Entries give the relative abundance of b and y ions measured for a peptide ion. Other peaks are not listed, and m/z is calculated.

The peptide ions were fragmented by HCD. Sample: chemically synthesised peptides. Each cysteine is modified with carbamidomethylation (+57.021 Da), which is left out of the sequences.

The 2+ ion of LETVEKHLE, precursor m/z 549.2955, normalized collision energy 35
[
148.060: 17 = y1
243.134: 96 = b2
261.145: 27 = y2
344.182: 20 = b3
377.708: 9 = y6 2+
398.203: 100 = y3
419.227: 9 = b7 2+
428.232: 25 = y7 2+
526.298: 36 = y4
655.341: 46 = y5
754.409: 25 = y6
837.446: 13 = b7
855.457: 57 = y7
984.500: 16 = y8
]

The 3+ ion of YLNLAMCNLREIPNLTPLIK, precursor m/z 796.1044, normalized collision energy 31
[
147.113: 15 = y1
187.144: 2 = y3 2+
260.197: 18 = y2
277.155: 73 = b2
373.281: 2 = y3
391.198: 79 = b3
448.284: 12 = y8 2+
470.334: 82 = y4
504.282: 13 = b4
504.826: 1 = y9 2+
571.381: 10 = y5
575.319: 7 = b5
625.313: 2 = b10 2+
647.398: 3 = y11 2+
684.465: 4 = y6
689.834: 9 = b11 2+
703.940: 2 = y12 2+
706.359: 4 = b6
760.962: 8 = y13 2+
798.508: 5 = y7
840.977: 24 = y14 2+
895.561: 52 = y8
906.497: 59 = y15 2+
908.466: 2 = b15 2+
942.016: 100 = y16 2+
998.558: 38 = y17 2+
1055.579: 93 = y18 2+
1112.121: 8 = y19 2+
1378.661: 4 = b11
1491.745: 4 = b12
]

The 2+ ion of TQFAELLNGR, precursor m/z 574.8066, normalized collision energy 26
[
175.119: 2 = y1
230.114: 100 = b2
232.140: 4 = y2
346.183: 13 = y3
351.201: 1 = y6 2+
377.182: 20 = b3
386.719: 1 = y7 2+
448.219: 5 = b4
459.267: 17 = y4
460.253: 4 = y8 2+
524.283: 3 = y9 2+
572.352: 18 = y5
577.262: 4 = b5
690.346: 2 = b6
701.394: 21 = y6
772.431: 34 = y7
803.430: 1 = b7
919.500: 87 = y8
1047.558: 1 = y9
]

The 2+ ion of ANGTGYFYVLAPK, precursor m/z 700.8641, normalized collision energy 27
[
147.113: 6 = y1
186.087: 43 = b2
243.109: 20 = b3
244.166: 84 = y2
315.203: 57 = y3
344.156: 11 = b4
401.178: 2 = b5
419.247: 2 = y7 2+
428.287: 24 = y4
500.779: 2 = y8 2+
527.355: 17 = y5
564.241: 2 = b6
579.813: 2 = y10 2+
608.324: 2 = y11 2+
665.346: 4 = y12 2+
690.419: 42 = y6
711.310: 2 = b7
837.487: 79 = y7
973.441: 2 = b9
1000.550: 38 = y8
1057.572: 100 = y9
1086.526: 2 = b10
1157.563: 2 = b11
1158.619: 26 = y10
1215.641: 54 = y11
1329.684: 1 = y12
]

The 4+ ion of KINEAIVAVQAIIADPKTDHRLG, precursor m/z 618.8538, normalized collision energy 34
[
189.123: 4 = y2
242.186: 2 = b2
243.140: 3 = b4 2+
278.658: 2 = b5 2+
335.200: 4 = b6 2+
345.224: 3 = y3
356.229: 1 = b3
384.734: 16 = b7 2+
408.223: 1 = y11 3+
413.730: 4 = y7 2+
420.253: 17 = b8 2+
445.917: 1 = y12 3+
462.257: 100 = y8 2+
469.787: 8 = b9 2+
482.283: 58 = y4
485.272: 4 = b4
519.770: 6 = y9 2+
533.816: 3 = b10 2+
545.306: 1 = y15 3+
555.289: 20 = y10 2+
556.309: 18 = b5
569.335: 6 = b11 2+
597.310: 8 = y5
611.831: 33 = y11 2+
668.373: 26 = y12 2+
669.393: 42 = b6
698.358: 11 = y6
703.891: 34 = y13 2+
706.395: 1 = y20 3+
767.920: 18 = y14 2+
768.461: 34 = b7
817.455: 5 = y15 2+
826.453: 4 = y7
839.499: 32 = b8
852.973: 5 = y16 2+
902.507: 2 = y17 2+
923.506: 27 = y8
938.567: 8 = b9
1038.533: 5 = y9
1066.625: 1 = b10
1109.570: 6 = y10
1137.663: 1 = b11
1222.654: 3 = y11
]

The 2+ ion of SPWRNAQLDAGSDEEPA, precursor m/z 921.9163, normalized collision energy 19
[
187.108: 100 = y2
316.150: 5 = y3
527.273: 3 = b4
699.823: 7 = b13 2+
712.353: 5 = b6
764.345: 11 = b14 2+
775.310: 6 = y8
828.866: 68 = b15 2+
829.874: 28 = y15 2+
840.411: 9 = b7
877.392: 7 = b16 2+
878.400: 4 = y16 2+
890.337: 5 = y9
953.495: 13 = b8
1003.421: 4 = y10
1068.522: 15 = b9
1131.480: 2 = y11
1139.559: 10 = b10
1196.581: 5 = b11
1283.613: 6 = b12
1398.640: 3 = b13
1472.661: 2 = y14
1527.682: 7 = b14
1656.725: 49 = b15
1658.740: 14 = y15
]

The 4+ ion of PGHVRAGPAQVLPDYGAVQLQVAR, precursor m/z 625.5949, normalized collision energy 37
[
155.081: 3 = b2
175.119: 23 = y1
183.108: 5 = b5 3+
246.156: 16 = y2
292.140: 7 = b3
324.510: 2 = b10 3+
338.188: 2 = b7 2+
345.224: 20 = y3
391.209: 2 = b4
395.228: 2 = b12 3+
422.233: 5 = b9 2+
473.283: 47 = y4
486.262: 100 = b10 2+
535.796: 87 = b11 2+
547.310: 2 = b5
586.367: 67 = y5
592.338: 56 = b12 2+
675.369: 6 = b7
698.378: 37 = b14 2+
714.426: 81 = y6
779.910: 4 = b15 2+
808.421: 27 = b16 2+
813.494: 27 = y7
843.458: 8 = b9
843.939: 15 = b17 2+
884.531: 8 = y8
941.553: 14 = y9
971.517: 16 = b10
1070.585: 14 = b11
1104.616: 4 = y10
1183.669: 31 = b12
1316.696: 3 = y12
]

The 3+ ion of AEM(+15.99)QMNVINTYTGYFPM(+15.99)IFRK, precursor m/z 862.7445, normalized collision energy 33
[
147.113: 10 = y1
201.087: 41 = b2
303.214: 14 = y2
348.122: 34 = b3
404.231: 53 = y6 2+
450.282: 14 = y3
476.181: 25 = b4
477.765: 16 = y7 2+
559.297: 7 = y8 2+
563.366: 9 = y4
607.221: 20 = b5
638.331: 17 = y10 2+
710.402: 8 = y5
719.863: 10 = y11 2+
721.264: 9 = b6
807.455: 100 = y6
820.333: 28 = b7
827.408: 15 = y13 2+
883.950: 16 = y14 2+
954.523: 44 = y7
990.506: 10 = y16 2+
1056.026: 11 = y17 2+
1117.586: 19 = y8
1174.608: 52 = y9
1275.655: 47 = y10
1438.719: 18 = y11
1539.766: 12 = y12
1653.809: 14 = y13
1766.893: 8 = y14
]